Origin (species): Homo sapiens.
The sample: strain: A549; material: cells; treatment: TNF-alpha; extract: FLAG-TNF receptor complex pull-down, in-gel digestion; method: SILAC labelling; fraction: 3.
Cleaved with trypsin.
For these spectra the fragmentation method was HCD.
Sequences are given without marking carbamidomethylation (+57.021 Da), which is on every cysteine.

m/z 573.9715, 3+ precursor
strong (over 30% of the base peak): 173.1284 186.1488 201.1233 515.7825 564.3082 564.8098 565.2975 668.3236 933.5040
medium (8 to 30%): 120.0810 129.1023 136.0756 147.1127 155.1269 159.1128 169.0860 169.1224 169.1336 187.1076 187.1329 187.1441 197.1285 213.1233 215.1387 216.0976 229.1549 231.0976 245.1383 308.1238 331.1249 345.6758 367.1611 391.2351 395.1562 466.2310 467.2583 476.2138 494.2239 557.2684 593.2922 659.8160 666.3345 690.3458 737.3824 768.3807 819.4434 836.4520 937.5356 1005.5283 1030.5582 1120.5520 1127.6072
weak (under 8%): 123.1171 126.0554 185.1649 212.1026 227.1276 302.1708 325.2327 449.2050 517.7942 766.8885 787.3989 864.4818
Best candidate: VSSGYVPPPVATPFSSK [99%]
Modified residues: none; Backbone bonds with an ion: 9 of 16; From protein: Zyxin (ZYX, Q15942); Species: Homo sapiens; Measured neutral mass: 1718.893 Da; Residues the ladder does not order: V1-S2, S3-Y5, A11-T12, P13-S16
Explained peaks:
933.50 y9
565.30 y5
515.78 y10++
564.81 y11++ M+1
564.31 y11++
593.29 b6
737.38 y7
1030.56 y10
136.08 imm. Y
494.22 b5
120.08 imm. F
1127.61 y11
476.21 b5-H2O
836.45 y8
690.35 b7
308.12 SGY internal
129.10 y1-H2O
187.11 b2
467.26 y9++
395.16 SSGY internal
466.23 a5
159.11 a2
147.11 y1
391.24 VPPP internal
787.40 b8